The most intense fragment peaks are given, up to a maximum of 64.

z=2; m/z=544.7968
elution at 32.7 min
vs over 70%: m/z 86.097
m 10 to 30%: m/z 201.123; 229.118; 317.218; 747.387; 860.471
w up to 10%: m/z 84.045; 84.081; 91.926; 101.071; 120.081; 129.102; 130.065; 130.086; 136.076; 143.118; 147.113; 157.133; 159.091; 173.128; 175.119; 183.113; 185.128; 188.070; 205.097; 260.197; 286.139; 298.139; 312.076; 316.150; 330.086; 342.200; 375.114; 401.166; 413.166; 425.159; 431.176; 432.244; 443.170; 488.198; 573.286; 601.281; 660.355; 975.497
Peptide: LDLSDIDGIK
Match confidence: confident, 99%
Lower-ranked matches: -
Formula: C47H81N11O18; Error: +2.7 ppm; Cleavages seen: 8 of 9; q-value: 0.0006; Organism: Coprothermobacter proteolyticus; Neutral mass: 1087.579 Da
Explained peaks: 84.081 (K-NH3 immonium), 86.097 (L/I immonium), 129.102 (y1-H2O), 130.086 (y1-NH3), 147.113 (y1), 201.123 (a2), 229.118 (b2), 260.197 (y2), 286.139 (internal-IDG), 298.139 (internal-DLS-H2O), 316.150 (internal-DLS), 317.218 (y3), 342.200 (b3), 401.166 (internal-DIDG), 431.176 (internal-DLSD), 432.244 (y4), 660.355 (y6), 747.387 (y7), 860.471 (y8), 975.497 (y9)

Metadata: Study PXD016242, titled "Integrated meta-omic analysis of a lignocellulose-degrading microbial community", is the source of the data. Experimental condition: organism: SEM1b microbial consortium (Ruminiclostridium thermocellum, Coprothermobacter proteolyticus, Methanothermobacter thermautotrophicus and others); material: cells from culture; medium: spruce cellulose medium; time: 13 h. Digestion protease: trypsin. MS/MS on Q Exactive, fragmentation by HCD.